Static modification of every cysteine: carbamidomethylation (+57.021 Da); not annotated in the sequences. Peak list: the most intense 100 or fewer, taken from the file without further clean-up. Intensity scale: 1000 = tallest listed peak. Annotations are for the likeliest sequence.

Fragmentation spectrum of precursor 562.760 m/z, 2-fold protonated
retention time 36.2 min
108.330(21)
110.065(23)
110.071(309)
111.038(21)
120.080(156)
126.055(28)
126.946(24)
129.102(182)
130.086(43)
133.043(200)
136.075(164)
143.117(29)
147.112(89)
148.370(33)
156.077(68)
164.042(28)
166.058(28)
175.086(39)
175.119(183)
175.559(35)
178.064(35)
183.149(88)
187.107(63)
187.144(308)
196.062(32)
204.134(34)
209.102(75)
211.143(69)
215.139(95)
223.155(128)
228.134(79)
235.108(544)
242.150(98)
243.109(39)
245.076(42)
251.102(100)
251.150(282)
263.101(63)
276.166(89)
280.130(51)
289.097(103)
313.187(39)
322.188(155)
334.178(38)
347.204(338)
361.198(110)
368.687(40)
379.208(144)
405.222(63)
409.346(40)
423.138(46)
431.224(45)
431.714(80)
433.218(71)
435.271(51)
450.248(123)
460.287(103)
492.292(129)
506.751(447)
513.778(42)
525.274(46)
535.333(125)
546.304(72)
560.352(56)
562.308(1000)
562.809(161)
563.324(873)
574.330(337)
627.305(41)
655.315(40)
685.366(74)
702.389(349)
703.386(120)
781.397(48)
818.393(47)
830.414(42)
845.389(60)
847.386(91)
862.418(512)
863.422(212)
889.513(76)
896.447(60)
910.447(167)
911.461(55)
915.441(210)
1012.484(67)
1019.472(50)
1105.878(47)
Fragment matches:
| m/z | ion |
|---|---|
| 120.08 | imm(F) |
| 133.04 | imm(C(cam)) |
| 175.12 | y1 |
| 235.11 | a2 |
| 263.10 | b2 |
| 276.17 | y2 |
| 347.20 | y3 |
| 431.71 | y7^2+ |
| 460.29 | y4 |
| 574.33 | y5 |
| 685.37 | y6-NH3 |
| 702.39 | y6 |
| 703.39 | y6 iso1 |
| 845.39 | y7-NH3 |
| 862.42 | y7 |
| 863.42 | y7 iso1 |
Peptide call: DFCQNIATR
Confidence: 99%
Chemical formula: C46H73N15O16S; Explained intensity: 30%; Cleavages seen: 7 of 8; Protein: Unconventional myosin-VIIa (MYO7A, Q13402); Organism: Homo sapiens; Precursor neutral mass: 1123.505 Da; Residues the ladder does not order: D1-F2

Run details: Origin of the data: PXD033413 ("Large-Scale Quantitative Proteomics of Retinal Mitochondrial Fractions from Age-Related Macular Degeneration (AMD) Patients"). The sample comes from Homo sapiens. Sample conditions: material: retinal pigment epithelium, organelle-enriched fraction; clinical group: no AMD (Minnesota Grading System stage 1). Proteolysis: trypsin. Instrument | Orbitrap Fusion Lumos.